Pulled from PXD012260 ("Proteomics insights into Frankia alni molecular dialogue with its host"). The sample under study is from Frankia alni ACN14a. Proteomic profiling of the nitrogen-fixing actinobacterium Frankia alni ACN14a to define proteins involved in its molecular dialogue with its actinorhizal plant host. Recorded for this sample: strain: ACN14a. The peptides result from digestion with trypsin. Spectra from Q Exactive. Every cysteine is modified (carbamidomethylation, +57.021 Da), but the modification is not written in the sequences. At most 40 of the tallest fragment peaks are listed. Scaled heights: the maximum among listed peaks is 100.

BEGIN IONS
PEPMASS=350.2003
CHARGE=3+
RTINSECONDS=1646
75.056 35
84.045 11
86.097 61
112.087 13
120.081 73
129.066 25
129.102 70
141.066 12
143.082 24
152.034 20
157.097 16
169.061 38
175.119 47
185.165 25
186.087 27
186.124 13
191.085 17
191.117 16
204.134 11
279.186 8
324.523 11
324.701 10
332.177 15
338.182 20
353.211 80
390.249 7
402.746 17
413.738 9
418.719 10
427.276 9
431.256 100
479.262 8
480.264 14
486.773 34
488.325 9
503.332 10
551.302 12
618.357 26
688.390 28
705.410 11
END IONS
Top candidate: LVSMDLSKR
P(correct): 0.99
Runners-up: none found
Modifications: none | Mass error: +4.2 ppm | Explained intensity: 20% | Backbone bonds with an ion: 5 of 8 | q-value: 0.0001 | Species: Frankia alni
Marked peaks: 86.097 immonium L/I; 112.087 immonium R-NH3; 175.119 y1; 185.165 a2; 390.249 y3; 418.719 y7^2; 503.332 y4; 618.357 y5